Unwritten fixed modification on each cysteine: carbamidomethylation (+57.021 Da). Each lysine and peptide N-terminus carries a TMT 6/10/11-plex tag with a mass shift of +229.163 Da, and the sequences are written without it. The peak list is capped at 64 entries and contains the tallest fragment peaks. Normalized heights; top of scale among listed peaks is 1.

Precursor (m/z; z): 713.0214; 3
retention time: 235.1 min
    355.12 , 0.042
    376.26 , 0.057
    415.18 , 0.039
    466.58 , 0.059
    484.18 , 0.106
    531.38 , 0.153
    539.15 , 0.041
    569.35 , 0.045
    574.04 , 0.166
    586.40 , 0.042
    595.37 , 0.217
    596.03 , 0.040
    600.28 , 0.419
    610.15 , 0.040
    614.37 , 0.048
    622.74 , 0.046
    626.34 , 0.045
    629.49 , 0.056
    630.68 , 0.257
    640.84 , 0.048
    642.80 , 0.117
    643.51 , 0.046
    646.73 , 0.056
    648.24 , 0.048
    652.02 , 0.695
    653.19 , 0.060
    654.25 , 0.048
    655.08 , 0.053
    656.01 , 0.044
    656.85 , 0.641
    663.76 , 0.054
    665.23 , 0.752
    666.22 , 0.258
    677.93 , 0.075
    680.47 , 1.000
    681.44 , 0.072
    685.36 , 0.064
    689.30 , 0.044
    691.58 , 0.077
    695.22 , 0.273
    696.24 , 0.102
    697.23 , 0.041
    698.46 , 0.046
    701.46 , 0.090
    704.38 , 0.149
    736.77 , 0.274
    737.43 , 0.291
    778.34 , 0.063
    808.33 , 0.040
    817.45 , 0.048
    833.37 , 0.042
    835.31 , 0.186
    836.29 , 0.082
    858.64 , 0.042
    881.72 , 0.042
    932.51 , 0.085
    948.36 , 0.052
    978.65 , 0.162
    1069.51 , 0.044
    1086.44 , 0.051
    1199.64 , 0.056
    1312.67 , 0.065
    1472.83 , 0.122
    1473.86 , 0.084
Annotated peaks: y5 665.23, y6 +I 778.34, y7 +G 835.31, y8 +L 948.36, b5 833.37, b6 +V 932.51, b7²⁺ +E 531.38, b8²⁺ +Q 595.37, b9²⁺ +L 652.02, b10²⁺ +G 680.47, b11 +I 1472.83, b11²⁺ 736.77, b15²⁺ 978.65, y5-NH3 648.24, y7-H2O 817.45, b8-H2O²⁺ 586.40, b9-H2O²⁺ 642.80, y12-H2O²⁺ or b4-NH3 701.46, y5 M+1 666.22, y7 M+1 836.29, b11 M+1 1473.86
Sequence: LM[Oxidation]DLDVEQLGIPEQEY
Est. probability: 0.90
Matched intensity: 53%
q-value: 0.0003
Protein: Proliferating cell nuclear antigen (Pcna, P04961)
Taxon: Rattus norvegicus
Termini: one end was not made by the enzyme
Order not shown by the fragments: L1-D5, P12-E15

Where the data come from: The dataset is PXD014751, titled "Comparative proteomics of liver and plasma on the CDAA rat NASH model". The sample was obtained from Rattus norvegicus. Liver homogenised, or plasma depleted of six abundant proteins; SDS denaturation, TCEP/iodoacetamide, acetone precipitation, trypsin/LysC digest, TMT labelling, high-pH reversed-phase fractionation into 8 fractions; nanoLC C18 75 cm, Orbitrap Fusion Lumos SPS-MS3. Sample conditions: strain: Han Wistar (RjHan:WI); time: 12 weeks on diet; diet: CDAA and CSAA animals mixed in one TMT plex. For digestion, trypsin was used. Instrument used: Orbitrap Fusion Lumos. Fragmentation used: CID. Fragment tolerance: 0.5 m/z.